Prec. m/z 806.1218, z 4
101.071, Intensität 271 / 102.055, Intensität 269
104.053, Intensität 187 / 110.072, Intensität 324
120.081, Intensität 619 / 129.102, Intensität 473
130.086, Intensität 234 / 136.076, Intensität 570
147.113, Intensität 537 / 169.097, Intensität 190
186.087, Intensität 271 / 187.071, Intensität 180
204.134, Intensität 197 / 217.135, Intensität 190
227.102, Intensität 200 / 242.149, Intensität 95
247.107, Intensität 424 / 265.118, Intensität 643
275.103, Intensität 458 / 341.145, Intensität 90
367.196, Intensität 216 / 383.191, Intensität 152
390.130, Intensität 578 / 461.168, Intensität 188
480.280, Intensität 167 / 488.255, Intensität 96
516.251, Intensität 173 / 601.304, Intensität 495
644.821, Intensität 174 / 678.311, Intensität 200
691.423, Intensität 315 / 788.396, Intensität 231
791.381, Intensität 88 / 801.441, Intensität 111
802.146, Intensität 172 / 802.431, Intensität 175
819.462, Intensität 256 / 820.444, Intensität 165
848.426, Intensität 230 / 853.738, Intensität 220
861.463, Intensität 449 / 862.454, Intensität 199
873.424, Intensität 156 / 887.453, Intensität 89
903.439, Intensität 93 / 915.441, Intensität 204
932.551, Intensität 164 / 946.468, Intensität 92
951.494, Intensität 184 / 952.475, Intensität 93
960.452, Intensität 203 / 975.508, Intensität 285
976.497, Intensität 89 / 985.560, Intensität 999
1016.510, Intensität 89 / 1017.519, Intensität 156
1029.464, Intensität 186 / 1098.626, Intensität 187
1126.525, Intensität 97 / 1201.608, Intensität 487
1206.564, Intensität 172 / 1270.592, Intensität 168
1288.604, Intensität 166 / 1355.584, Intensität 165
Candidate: EYDAGQFAGLLHGSSPACESPENPFHLYGK
Certainty: very likely
Modifications: none; Formula: C144H205N37O46S; Monoisotopic mass: 3220.4560 Da; Mass error: +0.6 ppm; Backbone bonds with an ion: 8 of 29; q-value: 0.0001; Source protein: Ankyrin repeat and sterile alpha motif domain-containing protein 1B (Anks1b, Q8BIZ1); Position in protein: 599-628; Measured neutral mass: 3220.458 Da
Matched peaks: 101.07 -> imm(Q); 102.06 -> a1; 110.07 -> imm(H); 120.08 -> imm(F); 129.10 -> y1-H2O; 130.09 -> y1-NH3; 136.08 -> imm(Y); 147.11 -> y1; 169.10 -> int(PA); 186.09 -> int(GQ); 187.07 -> int(DA); 204.13 -> y2; 227.10 -> int(PE); 242.15 -> int(AGL); 265.12 -> a2; 275.10 -> b2-H2O; 341.15 -> int(PEN); 367.20 -> y3; 390.13 -> b3-H2O; 461.17 -> b4-H2O; 480.28 -> y4; 488.26 -> y8 2+; 601.30 -> y10 2+; 644.82 -> y11 2+; 861.46 -> y7; 975.51 -> y8; 1201.61 -> y10; 1270.59 -> y24-H2O 2+

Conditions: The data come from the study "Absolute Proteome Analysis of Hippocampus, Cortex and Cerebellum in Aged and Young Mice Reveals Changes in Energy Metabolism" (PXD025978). Organism of origin: Mus musculus. Brain regions lysed in SDS; MED FASP digestion with LysC then trypsin without cysteine alkylation; LC-MS/MS on Q Exactive HF; MaxQuant analysis with total protein approach quantification. Recorded for this sample: strain: C57BL/10J; extract: SDS lysate, MED FASP LysC and trypsin digest. Peptides were produced with trypsin as the protease. Instrument and fragmentation method: Q Exactive HF, HCD.